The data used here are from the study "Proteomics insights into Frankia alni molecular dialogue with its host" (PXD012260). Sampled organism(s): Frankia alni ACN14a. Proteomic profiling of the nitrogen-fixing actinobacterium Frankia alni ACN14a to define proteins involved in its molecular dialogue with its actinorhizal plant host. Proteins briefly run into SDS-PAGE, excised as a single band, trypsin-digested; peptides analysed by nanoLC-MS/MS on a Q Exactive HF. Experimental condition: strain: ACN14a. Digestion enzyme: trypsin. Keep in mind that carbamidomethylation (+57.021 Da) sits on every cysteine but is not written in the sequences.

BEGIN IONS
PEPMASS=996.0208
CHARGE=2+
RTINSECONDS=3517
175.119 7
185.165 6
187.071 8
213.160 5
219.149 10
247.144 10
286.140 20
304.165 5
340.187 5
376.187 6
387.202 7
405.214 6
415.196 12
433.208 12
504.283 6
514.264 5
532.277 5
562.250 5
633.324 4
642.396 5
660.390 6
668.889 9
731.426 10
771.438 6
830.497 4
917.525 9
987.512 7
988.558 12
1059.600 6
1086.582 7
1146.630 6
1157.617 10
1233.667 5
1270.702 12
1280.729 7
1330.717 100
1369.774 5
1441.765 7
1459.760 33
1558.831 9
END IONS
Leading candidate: EGVFVEPSSAASVAGLLMAR [0.99]
Precursor error: +3.9 ppm; Backbone bonds with an ion: 14 of 19; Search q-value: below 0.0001; Organism: Frankia alni; Measured neutral mass: 1990.027 Da
Matched peaks: 175.119 y1, 187.071 b2, 219.149 internal VF-CO, 247.144 internal VF, 286.140 b3, 304.165 internal GVF, 376.187 internal FVE, 405.214 a4, 415.196 b4-H2O, 433.208 b4, 504.283 a5, 514.264 b5-H2O, 532.277 b5, 660.390 y6, 731.426 y7, 830.497 y8, 917.525 y9, 987.512 precursor-NH3^2, 988.558 y10, 1059.600 y11, 1146.630 y12, 1233.667 y13, 1330.717 y14, 1459.760 y15, 1558.831 y16